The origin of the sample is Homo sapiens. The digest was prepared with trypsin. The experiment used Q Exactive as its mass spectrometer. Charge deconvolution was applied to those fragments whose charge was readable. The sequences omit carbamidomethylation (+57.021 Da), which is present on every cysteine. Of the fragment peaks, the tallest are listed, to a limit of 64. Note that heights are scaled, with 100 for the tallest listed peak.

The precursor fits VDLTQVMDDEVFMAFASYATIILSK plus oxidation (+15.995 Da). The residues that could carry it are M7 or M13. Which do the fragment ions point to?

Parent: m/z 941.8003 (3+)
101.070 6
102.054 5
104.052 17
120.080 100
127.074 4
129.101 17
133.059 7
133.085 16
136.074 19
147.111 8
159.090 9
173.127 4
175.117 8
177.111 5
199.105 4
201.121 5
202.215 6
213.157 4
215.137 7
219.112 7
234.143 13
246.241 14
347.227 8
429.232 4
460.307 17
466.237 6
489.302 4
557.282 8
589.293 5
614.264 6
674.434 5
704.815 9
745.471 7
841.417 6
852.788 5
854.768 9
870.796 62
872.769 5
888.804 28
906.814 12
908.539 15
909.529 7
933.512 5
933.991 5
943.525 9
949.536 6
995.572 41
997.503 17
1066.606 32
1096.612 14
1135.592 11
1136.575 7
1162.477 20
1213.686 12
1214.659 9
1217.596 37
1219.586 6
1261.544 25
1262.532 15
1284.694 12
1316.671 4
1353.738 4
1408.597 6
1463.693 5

VDLTQVM(ox)DDEVFMAFASYATIILSK, modified at M7. A modification at M7 accounts for b10 at 1162.477, b11 at 1261.544 and b12 at 1408.597, whereas one at M13 does not.

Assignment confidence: 99%
Peaks accounted for:
- y1 +K, 147.111
- y2 +S, 234.143
- y3 +L, 347.227
- y4 +I, 460.307
- y6 +TI, 674.434
- y7 +A, 745.471
- y8 +Y, 908.539
- y9 +S, 995.572
- y10 +A, 1066.606
- y11 +F, 1213.686
- y12 +A, 1284.694
- b4, 429.232
- b5 +Q, 557.282
- b10, 1162.477
- b11 +V, 1261.544
- b12 +F, 1408.597
- y1-H2O, 129.101
- internal-LS-CO, 173.127
- internal-LS, 201.121
- internal-LT, 215.137
- internal-AF, 219.112
- immonium Q, 101.070
- immonium E, 102.054
- immonium M, 104.052
- immonium F, 120.080
- immonium Y, 136.074
- y8 13C, 909.529
- b11 13C, 1262.532